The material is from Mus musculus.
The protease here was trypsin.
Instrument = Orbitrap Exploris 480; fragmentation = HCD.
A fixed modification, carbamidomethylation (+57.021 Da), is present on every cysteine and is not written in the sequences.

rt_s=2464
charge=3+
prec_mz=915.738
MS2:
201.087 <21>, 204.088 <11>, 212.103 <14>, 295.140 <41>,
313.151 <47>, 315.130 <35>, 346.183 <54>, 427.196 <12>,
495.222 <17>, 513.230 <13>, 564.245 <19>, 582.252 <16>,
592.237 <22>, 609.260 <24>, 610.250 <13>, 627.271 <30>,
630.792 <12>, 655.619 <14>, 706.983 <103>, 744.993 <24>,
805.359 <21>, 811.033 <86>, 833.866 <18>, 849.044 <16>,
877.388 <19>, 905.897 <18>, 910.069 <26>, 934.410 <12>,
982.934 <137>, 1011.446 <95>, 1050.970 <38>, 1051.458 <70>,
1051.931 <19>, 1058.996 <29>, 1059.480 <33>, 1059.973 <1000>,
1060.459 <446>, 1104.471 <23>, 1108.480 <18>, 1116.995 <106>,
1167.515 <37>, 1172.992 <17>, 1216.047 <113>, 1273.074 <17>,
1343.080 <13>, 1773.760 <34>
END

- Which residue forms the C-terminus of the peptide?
  R = arginine.

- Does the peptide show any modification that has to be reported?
  None to report.

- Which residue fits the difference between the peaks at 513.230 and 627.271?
  The step is 114.041; asparagine (N) has residue mass 114.043 and matches it.

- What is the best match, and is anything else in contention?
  {"AENPTNPGPGGSGYWRPGNSGSGSDGNR": "99%"}

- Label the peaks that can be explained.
  - 201.09: b2
- 212.10: NP internal
- 295.14: NPT-H2O internal
- 313.15: NPT internal
- 315.13: b3
- 346.18: y3
- 427.20: NPTN internal
- 495.22: b5-H2O
- 513.23: b5
- 609.26: b6-H2O
- 610.25: b6-NH3
- 627.27: b6
- 630.79: y13^2
- 805.36: y15^2
- 811.03: y25^3
- 833.87: y16^2
- 849.04: y26^3
- 877.39: y17^2
- 905.90: y18^2
- 910.07: p-NH3^3
- 934.41: y19^2
- 982.93: y20^2
- 1011.45: y21^2
- 1050.97: y22-H2O^2
- 1051.46: y22-NH3^2
- 1059.97: y22^2
- 1104.47: y12
- 1108.48: y23-NH3^2
- 1117.00: y23^2
- 1167.52: y24^2
- 1216.05: y25^2
- 1273.07: y26^2